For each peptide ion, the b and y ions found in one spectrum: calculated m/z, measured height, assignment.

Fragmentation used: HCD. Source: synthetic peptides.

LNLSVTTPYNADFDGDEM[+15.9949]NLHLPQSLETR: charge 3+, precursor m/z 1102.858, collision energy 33
(1289.579 22) y22 2+
(1103.573 83) b10
(1080.580 29) y9
(943.521 30) y8
(830.437 100) y7
(341.218 12) b3
(228.134 76) b2
(175.119 39) y1

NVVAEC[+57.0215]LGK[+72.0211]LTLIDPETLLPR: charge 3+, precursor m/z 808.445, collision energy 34
(1637.947 2) y14
(1380.810 6) y12
(1267.726 13) y11
(1166.678 13) y10
(1053.594 26) y9
(940.510 35) y8
(843.403 17) b8
(825.483 100) y7
(728.430 4) y6
(599.388 13) y5
(513.267 4) b5
(498.340 3) y4
(470.759 2) y8 2+
(413.245 11) y7 2+
(385.256 7) y3
(384.224 5) b4
(313.187 16) b3
(272.172 14) y2
(214.119 28) b2
(175.119 19) y1

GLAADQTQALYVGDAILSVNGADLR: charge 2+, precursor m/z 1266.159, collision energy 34
(1746.938 17) y17
(1675.901 29) y16
(1562.817 66) y15
(1399.754 49) y14
(1300.686 80) y13
(1128.637 47) y11
(1057.600 14) y10
(969.500 17) b10
(944.516 31) y9
(831.432 39) y8
(744.400 12) y7
(645.331 35) y6
(531.289 17) y5
(288.203 100) y2
(242.150 36) b3
(175.119 51) y1
(171.113 14) b2

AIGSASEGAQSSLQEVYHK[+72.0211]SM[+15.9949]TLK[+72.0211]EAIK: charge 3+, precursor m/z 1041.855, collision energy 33
(1608.830 43) y12
(1470.219 29) y26 2+
(1445.767 47) y11
(1362.673 27) y23 2+
(1319.157 33) y22 2+
(1254.636 65) y21 2+
(1190.607 50) y19 2+
(1126.578 58) y18 2+
(1108.592 51) y9
(918.974 24) y14 2+
(874.524 33) y7
(804.919 31) y12 2+
(723.387 28) y11 2+
(660.393 36) y5
(487.251 20) b6
(460.277 57) y4
(331.234 49) y3
(329.182 49) b4
(260.197 49) y2
(242.150 100) b3
(185.128 85) b2
(147.113 53) y1

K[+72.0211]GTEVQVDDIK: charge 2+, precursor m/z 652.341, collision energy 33
(1103.558 98) y10
(1046.536 72) y9
(1044.484 9) b9
(945.489 89) y8
(929.457 8) b8
(816.446 75) y7
(717.378 57) y6
(715.362 14) b6
(589.319 59) y5
(587.304 9) b5
(490.251 51) y4
(488.235 23) b4
(375.224 31) y3
(359.193 68) b3
(260.197 74) y2
(258.145 100) b2
(147.113 58) y1

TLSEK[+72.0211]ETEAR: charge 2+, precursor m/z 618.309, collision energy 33
(1134.564 1) y9
(1021.480 100) y8
(934.448 17) y7
(805.405 30) y6
(605.289 24) y5
(567.786 1) y9 2+
(531.253 1) b9 2+
(511.243 3) y8 2+
(476.246 14) y4
(467.727 1) y7 2+
(431.214 1) b4
(403.206 6) y6 2+
(375.199 4) y3
(302.171 4) b3
(246.156 11) y2
(215.139 19) b2
(175.119 7) y1

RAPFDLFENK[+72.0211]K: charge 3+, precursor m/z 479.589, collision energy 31
(965.494 1) y7
(850.467 3) y6
(847.446 5) b7
(737.383 33) y5
(700.378 38) b6
(645.828 1) b10 2+
(590.314 51) y4
(587.294 100) b5
(483.251 2) y7 2+
(472.267 19) b4
(461.272 39) y3
(425.737 1) y6 2+
(369.195 9) y5 2+
(350.692 1) b6 2+
(347.229 21) y2
(325.198 1) b3
(295.661 1) y4 2+
(294.150 7) b5 2+
(236.637 1) b4 2+
(228.146 11) b2
(163.103 4) b3 2+
(147.113 19) y1